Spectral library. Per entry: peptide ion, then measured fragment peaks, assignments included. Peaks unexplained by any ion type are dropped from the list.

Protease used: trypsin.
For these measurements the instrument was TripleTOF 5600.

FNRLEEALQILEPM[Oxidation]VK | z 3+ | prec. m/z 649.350
120.083  23 <immonium F>
243.135  13 <internal LE>
245.094  37 <b2-NH3>
344.164  15 <internal PM[Oxidation]V>
399.227  19 <internal RLE>
418.217  18 <b3>
426.271  70 <y4-CH4SO>
490.268  97 <y4>
513.272  13 <internal NRLE>
551.276  18 <b9++>
601.307  31 <y5-H2O>
619.319  34 <y5>
664.366  18 <b11++>
728.901  15 <b12++>
732.391  100 <y6>
761.391  23 <a6>
781.482  18 <y7-CH4SO>
789.390  55 <b6>
832.429  21 <a7>
845.476  80 <y7>
860.429  23 <b7>
945.515  23 <a8>
955.508  14 <b8-H2O>
956.524  37 <y8-NH3>
973.519  24 <b8>
973.529  55 <y8>
1101.579  45 <b9>
1214.645  60 <b10>
1946.056  97 <precursor>
ID confidence: firm, 99%

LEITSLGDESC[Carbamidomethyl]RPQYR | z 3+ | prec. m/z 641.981
175.120  5 <y1>
215.138  31 <a2>
226.114  4 <internal PQ>
243.134  36 <b2>
356.220  7 <b3>
457.264  4 <b4>
483.732  5 <y7++>
526.289  4 <b5-H2O>
546.269  4 <y4-NH3>
563.288  9 <y4>
635.972  3 <precursor-H2O+++>
639.377  3 <b6-H2O>
784.844  17 <y13++>
832.413  3 <y14-H2O++>
897.409  3 <y15-NH3++>
905.914  7 <y15++>
949.442  3 <y7-NH3>
1078.470  3 <y8-NH3>
1095.493  13 <y8>
1210.524  4 <y9>
1267.540  24 <y10>
1380.630  17 <y11>
1467.658  37 <y12>
1550.713  4 <y13-H2O>
1568.721  57 <y13>
1681.799  100 <y14>
ID confidence: firm, 99%

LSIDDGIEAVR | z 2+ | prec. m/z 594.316
173.124  19 <a2>
175.116  18 <y1>
201.120  45 <b2>
257.159  18 <y2-NH3>
345.222  31 <y3>
429.230  18 <b4>
474.264  64 <y4>
587.352  19 <y5>
644.381  86 <y6>
759.404  100 <y7>
856.416  9 <y8-H2O>
874.434  90 <y8>
970.500  9 <y9-NH3>
987.511  46 <y9>
1056.545  13 <y10-H2O>
1074.556  45 <y10>
ID confidence: firm, 99%